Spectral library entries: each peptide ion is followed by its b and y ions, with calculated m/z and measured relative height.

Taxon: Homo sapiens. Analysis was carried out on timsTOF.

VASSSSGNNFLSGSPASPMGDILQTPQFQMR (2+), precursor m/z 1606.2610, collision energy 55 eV
1550.71; 634 "b17"
1295.59; 536 "b14"
1208.55; 524 "b13"
1151.53; 999 "b12"
1148.59; 402 "y9"
1064.50; 707 "b11"
1035.50; 512 "y8"
951.42; 573 "b10"
907.45; 451 "y7"
806.40; 792 "y6"

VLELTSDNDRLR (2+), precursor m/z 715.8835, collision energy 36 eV
1256.65; 591 "b11"
1218.61; 357 "y10"
1143.56; 428 "b10"
976.48; 612 "y8"
875.43; 724 "y7"
673.37; 550 "y5"
556.33; 999 "b5"
455.29; 571 "b4"
444.30; 938 "y3"

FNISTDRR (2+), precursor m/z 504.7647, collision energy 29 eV
861.45; 443 "y7"
834.41; 509 "b7"
747.41; 179 "y6"
678.31; 748 "b6"
634.33; 569 "y5"
547.29; 542 "y4"
462.23; 251 "b4"
446.25; 522 "y3"
375.20; 324 "b3"
331.22; 463 "y2"
262.12; 999 "b2"